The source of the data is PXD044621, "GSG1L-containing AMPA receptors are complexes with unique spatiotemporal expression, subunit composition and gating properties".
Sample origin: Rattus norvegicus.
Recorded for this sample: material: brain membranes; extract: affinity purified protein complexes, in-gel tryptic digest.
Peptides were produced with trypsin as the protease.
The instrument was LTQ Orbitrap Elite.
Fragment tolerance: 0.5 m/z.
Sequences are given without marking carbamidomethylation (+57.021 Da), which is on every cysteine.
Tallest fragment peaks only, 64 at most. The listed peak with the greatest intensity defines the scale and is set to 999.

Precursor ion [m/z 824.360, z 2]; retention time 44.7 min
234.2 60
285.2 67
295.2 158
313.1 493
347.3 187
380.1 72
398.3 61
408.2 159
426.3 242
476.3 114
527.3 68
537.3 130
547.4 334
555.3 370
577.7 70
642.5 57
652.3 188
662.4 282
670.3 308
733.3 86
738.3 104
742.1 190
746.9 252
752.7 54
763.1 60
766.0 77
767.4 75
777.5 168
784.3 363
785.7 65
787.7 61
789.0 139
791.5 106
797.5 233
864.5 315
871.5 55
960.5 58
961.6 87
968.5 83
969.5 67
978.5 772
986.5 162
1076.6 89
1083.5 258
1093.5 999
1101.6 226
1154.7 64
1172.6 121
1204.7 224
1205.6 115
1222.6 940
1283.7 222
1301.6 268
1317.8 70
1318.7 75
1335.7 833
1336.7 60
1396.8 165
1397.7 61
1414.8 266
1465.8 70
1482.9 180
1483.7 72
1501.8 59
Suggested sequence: (fo)-HFLEDNSDDAELSK, probability 80%
Assignments: y10 at 1093.5 | y11 at 1222.6 | y12 at 1335.7 | y9 at 978.5 | b2 at 313.1 | b4 at 555.3 | b6 at 784.3 | y5 at 547.4 | y8 at 864.5 | b5 at 670.3 | y6 at 662.4 | b11 at 1301.6 | b12 at 1414.8 | b9-H2O at 1083.5 | b3 at 426.3 | b9 at 1101.6 | y11-H2O at 1204.7 | y13++ at 742.1 | b5-H2O at 652.3 | y3 at 347.3 | y13 at 1482.9 | y7 at 777.5 | b8 at 986.5 | b3-H2O at 408.2 | b2-H2O at 295.2 | b4-H2O at 537.3 | b10 at 1172.6 | y4 at 476.3 | y10-NH3 at 1076.6 | y9-NH3 at 961.6 | b8-H2O at 968.5 | b6-NH3 at 767.4 | y12-NH3 at 1318.7 | y13-NH3 at 1465.8 | a4 at 527.3 | a2 at 285.2 | a3 at 398.3 | y12 M+1 at 1336.7 | y2 at 234.2 | b13 at 1501.8 | y9-H2O at 960.5 | b7 at 871.5